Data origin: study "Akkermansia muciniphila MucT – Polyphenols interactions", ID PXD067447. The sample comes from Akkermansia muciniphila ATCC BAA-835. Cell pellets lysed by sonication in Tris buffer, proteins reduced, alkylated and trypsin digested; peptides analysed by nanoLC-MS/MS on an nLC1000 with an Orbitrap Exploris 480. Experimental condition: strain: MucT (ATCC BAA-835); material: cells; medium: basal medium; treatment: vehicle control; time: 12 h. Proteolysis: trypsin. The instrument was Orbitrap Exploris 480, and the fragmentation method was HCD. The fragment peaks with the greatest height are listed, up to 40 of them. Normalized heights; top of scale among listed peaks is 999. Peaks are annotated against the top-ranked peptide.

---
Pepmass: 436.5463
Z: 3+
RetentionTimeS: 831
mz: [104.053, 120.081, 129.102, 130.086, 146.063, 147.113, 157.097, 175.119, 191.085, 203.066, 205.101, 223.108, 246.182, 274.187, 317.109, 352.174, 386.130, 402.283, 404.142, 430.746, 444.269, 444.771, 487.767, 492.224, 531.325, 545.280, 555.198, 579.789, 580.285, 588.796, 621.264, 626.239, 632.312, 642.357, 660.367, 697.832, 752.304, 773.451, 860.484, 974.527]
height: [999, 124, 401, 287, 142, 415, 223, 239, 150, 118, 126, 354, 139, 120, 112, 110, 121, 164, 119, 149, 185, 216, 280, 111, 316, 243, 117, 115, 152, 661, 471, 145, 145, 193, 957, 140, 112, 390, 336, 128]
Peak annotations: y1 at 175.119 | y2 at 274.187 | y3 at 402.283 | y4 at 531.325 | y5 at 660.367 | y6 at 773.451 | y7 at 860.484 | y7++ at 430.746 | y8 at 974.527 | y8++ at 487.767 | y9++ at 545.280 | y10++ at 588.796 | y5-H2O at 642.357 | y10-H2O++ at 579.789 | y10-NH3++ at 580.285 | a2 at 191.085 | internal SD at 203.066 | internal SDN at 317.109 | internal SDNS at 404.142 | immonium M at 104.053
Likeliest peptide: MSDNSIEEKVR - near certain, 99%
Monoisotopic mass: 1306.6187 Da; Intensity explained: 59%; Cleavages seen: 10 of 10; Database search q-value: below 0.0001; Protein: Acyl carrier protein (acpP, B2UQS2); Location: 1-11; Species: Akkermansia muciniphila; Neutral mass: 1306.617 Da